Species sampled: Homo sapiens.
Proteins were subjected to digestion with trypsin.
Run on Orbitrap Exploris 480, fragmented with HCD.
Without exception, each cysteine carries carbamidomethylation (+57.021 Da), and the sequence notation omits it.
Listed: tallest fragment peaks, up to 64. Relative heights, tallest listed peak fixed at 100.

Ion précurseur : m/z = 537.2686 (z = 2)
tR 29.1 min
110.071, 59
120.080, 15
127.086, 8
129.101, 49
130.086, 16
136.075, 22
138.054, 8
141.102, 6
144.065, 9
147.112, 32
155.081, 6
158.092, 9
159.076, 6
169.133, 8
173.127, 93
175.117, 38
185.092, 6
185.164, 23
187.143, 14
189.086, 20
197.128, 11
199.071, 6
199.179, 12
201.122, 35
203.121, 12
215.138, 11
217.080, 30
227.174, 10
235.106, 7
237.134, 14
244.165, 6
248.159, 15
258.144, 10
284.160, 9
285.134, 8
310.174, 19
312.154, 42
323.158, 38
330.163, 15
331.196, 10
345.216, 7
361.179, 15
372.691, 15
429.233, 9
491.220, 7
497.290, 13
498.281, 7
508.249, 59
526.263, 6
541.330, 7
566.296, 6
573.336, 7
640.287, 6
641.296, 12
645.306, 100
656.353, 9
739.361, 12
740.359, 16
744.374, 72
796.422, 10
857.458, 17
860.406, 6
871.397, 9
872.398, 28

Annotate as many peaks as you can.
175.117 [y1], 361.179 [y3], 508.249 [y4], 645.306 [y5], 323.158 [y5^2+], 744.374 [y6], 372.691 [y6^2+], 857.458 [y7], 217.080 [b2], 330.163 [b3], 429.233 [b4], 566.296 [b5], 158.092 [y1-NH3], 491.220 [y4-NH3], 199.071 [b2-H2O], 312.154 [b3-H2O], 189.086 [a2], 187.143 [internal TI-CO], 197.128 [internal TI-H2O], 215.138 [internal TI], 237.134 [internal VH], 285.134 [internal HF], 110.071 [immonium H], 120.080 [immonium F]

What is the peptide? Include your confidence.
DTIVHFGER (prob. 99%)

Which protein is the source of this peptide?
NAD-dependent protein deacetylase sirtuin-7 (SIRT7, Q9NRC8), residues 234 to 242.

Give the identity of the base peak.
m/z 645.306 is due to y5, that is, the last 5 residues (HFGER), charge 1+.

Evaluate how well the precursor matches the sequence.
Taking 537.2724 as the calculated m/z, the error equals -7.0 ppm.

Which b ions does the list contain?
b2, b3, b4 and b5.